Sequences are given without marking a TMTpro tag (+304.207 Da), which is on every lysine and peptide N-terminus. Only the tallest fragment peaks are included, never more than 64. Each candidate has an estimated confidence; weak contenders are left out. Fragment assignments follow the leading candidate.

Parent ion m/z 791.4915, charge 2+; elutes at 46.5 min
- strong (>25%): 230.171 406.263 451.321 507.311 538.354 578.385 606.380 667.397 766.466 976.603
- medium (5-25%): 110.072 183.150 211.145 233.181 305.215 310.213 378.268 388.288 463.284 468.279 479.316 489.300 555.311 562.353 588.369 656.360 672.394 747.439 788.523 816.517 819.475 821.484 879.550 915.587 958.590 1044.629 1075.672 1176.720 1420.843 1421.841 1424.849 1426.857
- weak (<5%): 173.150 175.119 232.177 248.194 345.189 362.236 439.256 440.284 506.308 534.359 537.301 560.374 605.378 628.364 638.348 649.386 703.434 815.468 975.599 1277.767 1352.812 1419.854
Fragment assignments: [(183.150, "internal PI-CO"), (211.145, "internal PI"), (305.215, "tag ion"), (310.213, "internal VPI"), (378.268, "a1"), (406.263, "b1"), (439.256, "internal PIVE"), (451.321, "y1"), (479.316, "a2"), (489.300, "b2-H2O"), (507.311, "b2"), (538.354, "y2"), (578.385, "a3"), (588.369, "b3-H2O"), (606.380, "b3"), (649.386, "y3-H2O"), (667.397, "y3"), (703.434, "b4"), (766.466, "y4"), (788.523, "a5"), (816.517, "b5"), (879.550, "y5"), (915.587, "b6"), (958.590, "y6-H2O"), (976.603, "y6"), (1044.629, "b7"), (1075.672, "y7"), (1176.720, "y8")]
Best candidate: TTVPIVESK, probability 99%
Calculated mass: 1580.9635 Da
Intensity explained: 71%
Bonds covered: 8 of 8
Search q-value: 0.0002
Source protein: THO complex subunit 2 (Thoc2, B1AZI6)
Location: 1344-1352
Protein's organism: Mus musculus
Residues the ladder does not order: none

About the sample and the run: The sample was prepared from Mus musculus. Sample details: material: heart tissue; fraction: 40. Protein cleavage by trypsin. Spectra from Q Exactive HF, fragmentation method HCD.